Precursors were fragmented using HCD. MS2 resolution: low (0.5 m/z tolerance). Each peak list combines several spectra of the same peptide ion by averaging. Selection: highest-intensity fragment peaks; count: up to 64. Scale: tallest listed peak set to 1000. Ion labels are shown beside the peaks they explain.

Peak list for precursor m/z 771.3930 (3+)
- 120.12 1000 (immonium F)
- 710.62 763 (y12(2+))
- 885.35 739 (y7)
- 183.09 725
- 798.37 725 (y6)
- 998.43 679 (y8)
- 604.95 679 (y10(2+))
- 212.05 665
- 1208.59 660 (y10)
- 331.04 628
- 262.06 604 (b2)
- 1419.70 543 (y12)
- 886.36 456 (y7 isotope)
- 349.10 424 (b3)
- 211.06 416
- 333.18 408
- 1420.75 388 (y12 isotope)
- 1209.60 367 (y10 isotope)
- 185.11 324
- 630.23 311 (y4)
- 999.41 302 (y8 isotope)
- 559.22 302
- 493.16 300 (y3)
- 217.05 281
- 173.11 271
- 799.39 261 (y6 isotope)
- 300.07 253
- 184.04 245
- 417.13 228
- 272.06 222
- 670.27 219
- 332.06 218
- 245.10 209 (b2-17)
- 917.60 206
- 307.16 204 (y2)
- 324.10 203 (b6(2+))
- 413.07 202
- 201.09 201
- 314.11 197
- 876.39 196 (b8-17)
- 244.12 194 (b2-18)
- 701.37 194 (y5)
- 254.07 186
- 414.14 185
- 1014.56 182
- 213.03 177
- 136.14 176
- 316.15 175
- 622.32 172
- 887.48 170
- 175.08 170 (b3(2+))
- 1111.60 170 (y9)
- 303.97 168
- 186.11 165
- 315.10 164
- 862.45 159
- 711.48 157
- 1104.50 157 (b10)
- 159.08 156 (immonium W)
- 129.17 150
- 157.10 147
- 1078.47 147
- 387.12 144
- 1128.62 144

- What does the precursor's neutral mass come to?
  2311.157 Da [(m/z − 1.00728) × 3].

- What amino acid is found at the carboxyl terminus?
  Lysine, symbol K.

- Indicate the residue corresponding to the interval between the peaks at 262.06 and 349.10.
  A residue mass of 87.03, that of serine (S), matches the observed gap of 87.04.

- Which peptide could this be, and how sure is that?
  {"FNSLQGFVPNPLLSPAHWC[Carbamidomethyl]K": 0.99}

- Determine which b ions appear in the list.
  b2, b3, b6 and b10.

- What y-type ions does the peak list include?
  y2, y3, y4, y5, y6, y7, y8, y9, y10 and y12.

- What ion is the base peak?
  m/z 120.12: immonium F, the immonium ion of phenylalanine.

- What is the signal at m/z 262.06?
  Ion b2 is the peak at m/z 262.06: the first 2 residues (FN), charge 1+.